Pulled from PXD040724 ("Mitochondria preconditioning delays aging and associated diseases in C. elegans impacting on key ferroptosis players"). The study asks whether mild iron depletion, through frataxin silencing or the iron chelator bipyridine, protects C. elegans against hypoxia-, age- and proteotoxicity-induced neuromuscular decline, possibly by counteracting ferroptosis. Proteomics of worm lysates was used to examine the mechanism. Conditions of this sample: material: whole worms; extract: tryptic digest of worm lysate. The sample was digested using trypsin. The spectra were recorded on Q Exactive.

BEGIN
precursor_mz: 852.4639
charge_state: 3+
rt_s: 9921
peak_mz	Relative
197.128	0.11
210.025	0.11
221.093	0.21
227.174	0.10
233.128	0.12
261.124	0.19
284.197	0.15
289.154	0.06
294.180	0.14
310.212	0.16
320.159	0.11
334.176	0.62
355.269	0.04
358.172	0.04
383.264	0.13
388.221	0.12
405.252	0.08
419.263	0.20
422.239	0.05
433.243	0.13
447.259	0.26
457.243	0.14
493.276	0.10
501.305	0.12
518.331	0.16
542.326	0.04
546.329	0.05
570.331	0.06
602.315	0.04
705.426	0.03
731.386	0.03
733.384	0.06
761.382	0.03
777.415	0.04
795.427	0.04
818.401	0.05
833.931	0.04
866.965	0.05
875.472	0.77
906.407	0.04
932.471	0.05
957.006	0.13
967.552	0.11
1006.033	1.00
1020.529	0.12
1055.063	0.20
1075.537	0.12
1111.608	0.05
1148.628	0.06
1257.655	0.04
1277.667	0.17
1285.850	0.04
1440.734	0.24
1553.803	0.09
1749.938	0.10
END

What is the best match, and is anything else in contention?
YGLLVPYPVLYEKEGELVAQFK (99%)

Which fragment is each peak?
y15++	875.47
b3	334.18
b4	447.26
y12	1440.73
b2	221.09
y18++	1055.06
a4	419.26
int PY	261.12
y11	1277.67
a5	518.33
int LVP	310.21
int GLL	284.20
y2	294.18
int VPYP	457.24
int GLLV	383.26
y16++	957.01
int PY-CO	233.13
y9	1020.53
int VP	197.13
int LL	227.17
y15	1749.94
y4	493.28
int PYPVL	570.33
y10	1148.63
y3	422.24
b5	546.33
y15-NH3++	866.97
y19++	1111.61
int PVLYE	602.32
y13++	777.42
y6	705.43

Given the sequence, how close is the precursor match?
The deviation from the calculated m/z of 852.4647 is -1.0 ppm.